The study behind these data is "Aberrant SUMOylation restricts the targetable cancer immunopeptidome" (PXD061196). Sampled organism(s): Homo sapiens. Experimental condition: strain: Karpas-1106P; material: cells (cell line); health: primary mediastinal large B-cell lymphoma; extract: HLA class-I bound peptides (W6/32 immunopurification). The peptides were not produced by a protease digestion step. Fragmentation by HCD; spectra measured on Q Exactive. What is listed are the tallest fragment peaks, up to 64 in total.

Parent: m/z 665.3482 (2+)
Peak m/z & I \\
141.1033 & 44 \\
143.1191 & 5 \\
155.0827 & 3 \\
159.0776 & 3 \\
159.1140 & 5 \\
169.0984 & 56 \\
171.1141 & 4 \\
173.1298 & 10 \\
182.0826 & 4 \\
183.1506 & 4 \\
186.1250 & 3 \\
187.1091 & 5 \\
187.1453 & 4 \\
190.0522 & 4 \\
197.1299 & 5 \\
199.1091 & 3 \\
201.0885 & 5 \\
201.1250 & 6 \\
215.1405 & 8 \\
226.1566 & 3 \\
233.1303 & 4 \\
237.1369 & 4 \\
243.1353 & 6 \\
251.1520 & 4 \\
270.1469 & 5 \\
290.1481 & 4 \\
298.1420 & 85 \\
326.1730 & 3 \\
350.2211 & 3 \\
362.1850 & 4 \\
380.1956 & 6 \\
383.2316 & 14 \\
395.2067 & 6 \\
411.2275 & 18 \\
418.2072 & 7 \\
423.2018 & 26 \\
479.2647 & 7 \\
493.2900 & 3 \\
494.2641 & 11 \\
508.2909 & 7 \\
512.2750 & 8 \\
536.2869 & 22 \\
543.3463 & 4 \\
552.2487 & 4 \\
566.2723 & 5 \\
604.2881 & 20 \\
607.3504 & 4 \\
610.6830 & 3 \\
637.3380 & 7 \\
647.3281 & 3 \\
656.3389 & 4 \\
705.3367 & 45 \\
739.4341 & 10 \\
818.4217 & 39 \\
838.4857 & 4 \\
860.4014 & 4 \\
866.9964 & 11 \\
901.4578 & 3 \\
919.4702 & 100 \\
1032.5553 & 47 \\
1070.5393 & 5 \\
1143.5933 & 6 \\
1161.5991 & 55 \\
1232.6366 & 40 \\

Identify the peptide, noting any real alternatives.
  PAEITLTWQRD (prob. 99%)

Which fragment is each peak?
* 290.1481 = y2
* 418.2072 = y3
* 604.2881 = y4
* 705.3367 = y5
* 818.4217 = y6
* 919.4702 = y7
* 1032.5553 = y8
* 1161.5991 = y9
* 1232.6366 = y10
* 169.0984 = b2
* 298.1420 = b3
* 411.2275 = b4
* 512.2750 = b5
* 901.4578 = y7-H2O
* 1143.5933 = y9-H2O
* 494.2641 = b5-H2O
* 607.3504 = b6-H2O
* 141.1033 = a2
* 270.1469 = a3
* 383.2316 = a4
* 656.3389 = precursor-H2O++
* 187.1453 = internal IT-CO
* 197.1299 = internal IT-H2O
* 201.0885 = internal AE
* 215.1405 = internal IT
* 243.1353 = internal EI

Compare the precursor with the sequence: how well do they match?
Theory gives m/z 665.3435; the error is then +7.1 ppm.